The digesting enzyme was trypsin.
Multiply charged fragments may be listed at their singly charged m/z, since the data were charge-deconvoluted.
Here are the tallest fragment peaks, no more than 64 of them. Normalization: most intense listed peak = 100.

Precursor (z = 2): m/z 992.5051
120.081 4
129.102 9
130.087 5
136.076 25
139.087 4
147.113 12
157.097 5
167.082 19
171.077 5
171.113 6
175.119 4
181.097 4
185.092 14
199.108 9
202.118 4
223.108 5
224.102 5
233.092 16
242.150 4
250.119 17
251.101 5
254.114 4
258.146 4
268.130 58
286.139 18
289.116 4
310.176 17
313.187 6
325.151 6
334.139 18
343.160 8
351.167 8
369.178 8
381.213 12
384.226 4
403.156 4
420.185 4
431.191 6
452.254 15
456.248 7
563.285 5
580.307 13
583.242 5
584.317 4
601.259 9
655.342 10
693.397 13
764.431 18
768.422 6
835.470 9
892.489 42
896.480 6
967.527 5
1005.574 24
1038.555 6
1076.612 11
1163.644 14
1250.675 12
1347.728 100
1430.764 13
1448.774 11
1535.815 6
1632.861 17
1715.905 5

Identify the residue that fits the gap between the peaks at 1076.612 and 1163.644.
The gap amounts to 87.032; the matching residue is serine (S) at residue mass 87.032.

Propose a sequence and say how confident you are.
YSTPSTPSSALGAALQAAYK
Confidence: secure

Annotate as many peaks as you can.
y1-H2O (129.102) | y1-NH3 (130.087) | immonium Y (136.076) | y1 (147.113) | PS-CO internal (157.097) | PS-H2O internal (167.082) | LG internal (171.113) | TP-H2O internal (181.097) | PS internal (185.092) | TP internal (199.108) | a2 (223.108) | b2-H2O (233.092) | LQ internal (242.150) | b2 (251.101) | STP-H2O internal (268.130) | STP internal (286.139) | y2 (310.176) | ALQ internal (313.187) | b3-H2O (334.139) | PSSA internal (343.160) | y3 (381.213) | AALQ internal (384.226) | b4-H2O (431.191) | y4 (452.254) | PSSAL internal (456.248) | y5-NH3 (563.285) | y5 (580.307) | y6 (693.397) | y7 (764.431) | y8 (835.470) | y9 (892.489) | y10 (1005.574) | y11 (1076.612) | y12 (1163.644) | y13 (1250.675) | y14 (1347.728) | y15-H2O (1430.764) | y15 (1448.774) | y16 (1535.815) | y17 (1632.861) | y18-H2O (1715.905)

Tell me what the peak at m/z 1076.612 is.
The ion at m/z 1076.612 is y11, corresponding to the last 11 residues (ALGAALQAAYK), charge 1+.

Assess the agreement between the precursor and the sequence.
Calculated m/z 992.5047 implies an error of +0.4 ppm.

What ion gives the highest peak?
The ion observed at m/z 1347.728 is y14. It represents the last 14 residues (PSSALGAALQAAYK), charge 1+.

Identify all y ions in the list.
y1, y2, y3, y4, y5, y6, y7, y8, y9, y10, y11, y12, y13, y14, y15, y16 and y17.